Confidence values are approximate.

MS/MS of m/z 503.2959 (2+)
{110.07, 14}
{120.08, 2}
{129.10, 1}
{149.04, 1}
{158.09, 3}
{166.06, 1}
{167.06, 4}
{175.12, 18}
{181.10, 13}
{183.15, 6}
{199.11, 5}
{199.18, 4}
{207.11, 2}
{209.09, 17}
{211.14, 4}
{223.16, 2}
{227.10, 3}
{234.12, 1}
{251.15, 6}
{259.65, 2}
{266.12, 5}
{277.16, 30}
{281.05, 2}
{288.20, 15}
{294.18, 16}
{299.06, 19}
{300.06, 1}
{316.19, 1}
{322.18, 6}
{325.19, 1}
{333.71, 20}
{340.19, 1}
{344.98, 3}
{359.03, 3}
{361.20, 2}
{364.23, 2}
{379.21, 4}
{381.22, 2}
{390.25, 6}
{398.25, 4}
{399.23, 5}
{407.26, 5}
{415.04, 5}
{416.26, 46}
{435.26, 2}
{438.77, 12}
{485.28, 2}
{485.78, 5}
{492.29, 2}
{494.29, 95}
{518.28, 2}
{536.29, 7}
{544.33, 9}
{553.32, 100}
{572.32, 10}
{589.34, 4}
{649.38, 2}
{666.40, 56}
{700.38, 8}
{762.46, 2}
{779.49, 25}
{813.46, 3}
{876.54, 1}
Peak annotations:
y1 +R	175.12
y2 +L	288.20
y3 +Q	416.26
y4 +H	553.32
y4^2	277.16
y5 +L	666.40
y5^2	333.71
y6 +I	779.49
y6^2	390.25
y7 +P	876.54
y7^2	438.77
b2 +EP	227.10
b3 +I	340.19
y1-NH3	158.09
y3-H2O	398.25
y3-NH3	399.23
y4-NH3	536.29
y5-NH3	649.38
y5-NH3^2	325.19
y6-NH3	762.46
b2-H2O	209.09
b3-H2O	322.18
b4-H2O	435.26
b5-H2O	572.32
b6-H2O	700.38
b7-H2O	813.46
a2	199.11
prec-H2O^2	494.29
internal-PI-CO	183.15
internal-PI	211.14
internal-LH-CO	223.16
internal-LH	251.15
internal-HQ	266.12
internal-ILH	364.23
internal-LHQ	379.21
internal-ILHQ	492.29
internal-PILHQ	589.34
immonium H	110.07
Best candidate: EPILHQLR (99%)
Error: +0.5 ppm
Intensity explained: 83%
Cleavages seen: 7 of 7
Protein: Inositol hexakisphosphate kinase 3 (IP6K3, Q96PC2)
Position in protein: 300-307
Precursor neutral mass: 1004.577 Da

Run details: The sample is from Homo sapiens. The fragments were produced by HCD.